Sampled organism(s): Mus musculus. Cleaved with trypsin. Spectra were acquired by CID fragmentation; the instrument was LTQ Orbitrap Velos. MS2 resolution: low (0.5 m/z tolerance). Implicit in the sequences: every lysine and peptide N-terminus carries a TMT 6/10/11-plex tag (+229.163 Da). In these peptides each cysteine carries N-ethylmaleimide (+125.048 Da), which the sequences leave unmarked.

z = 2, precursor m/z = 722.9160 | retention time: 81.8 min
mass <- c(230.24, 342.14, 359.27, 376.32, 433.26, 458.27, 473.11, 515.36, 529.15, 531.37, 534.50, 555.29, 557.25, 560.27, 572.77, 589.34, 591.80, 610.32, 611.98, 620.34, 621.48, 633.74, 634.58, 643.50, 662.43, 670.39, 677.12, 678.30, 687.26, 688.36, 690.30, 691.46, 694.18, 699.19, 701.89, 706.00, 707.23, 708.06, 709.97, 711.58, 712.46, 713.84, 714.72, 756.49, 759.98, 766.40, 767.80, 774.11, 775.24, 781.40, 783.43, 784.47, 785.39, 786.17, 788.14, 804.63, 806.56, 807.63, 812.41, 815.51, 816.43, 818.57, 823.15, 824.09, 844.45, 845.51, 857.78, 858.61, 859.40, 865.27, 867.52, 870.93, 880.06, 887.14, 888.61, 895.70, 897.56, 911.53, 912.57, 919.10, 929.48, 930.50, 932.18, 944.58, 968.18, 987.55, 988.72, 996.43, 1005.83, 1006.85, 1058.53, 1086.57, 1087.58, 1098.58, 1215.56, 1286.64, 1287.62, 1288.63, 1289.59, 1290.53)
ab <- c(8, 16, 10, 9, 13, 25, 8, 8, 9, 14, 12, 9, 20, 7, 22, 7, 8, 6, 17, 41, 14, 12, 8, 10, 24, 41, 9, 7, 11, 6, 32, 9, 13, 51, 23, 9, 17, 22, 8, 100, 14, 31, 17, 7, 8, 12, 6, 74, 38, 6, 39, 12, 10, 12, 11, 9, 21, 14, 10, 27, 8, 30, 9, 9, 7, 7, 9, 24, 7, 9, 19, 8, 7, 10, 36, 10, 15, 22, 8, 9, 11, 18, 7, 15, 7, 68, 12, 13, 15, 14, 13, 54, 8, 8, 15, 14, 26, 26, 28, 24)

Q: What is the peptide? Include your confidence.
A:
1. CVLIFGVPSR, probability 0.99

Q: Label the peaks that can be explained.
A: y_3-NH3 (342.14) | y_3 (359.27) | b_1 or y_4 (458.27) | y_5 (515.36) | b_2 (557.25) | y_6 (662.43) | b_3 (670.39) | p-H2O^2 (713.84) | b_4 (783.43) | b_4 isotope (784.47) | y_8 (888.61) | b_5 (930.50) | y_9 (987.55) | y_9 isotope (988.72) | b_7 (1086.57) | b_7 isotope (1087.58)

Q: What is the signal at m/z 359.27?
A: m/z 359.27 corresponds to y_3, i.e. the last 3 residues (PSR), charge 1+.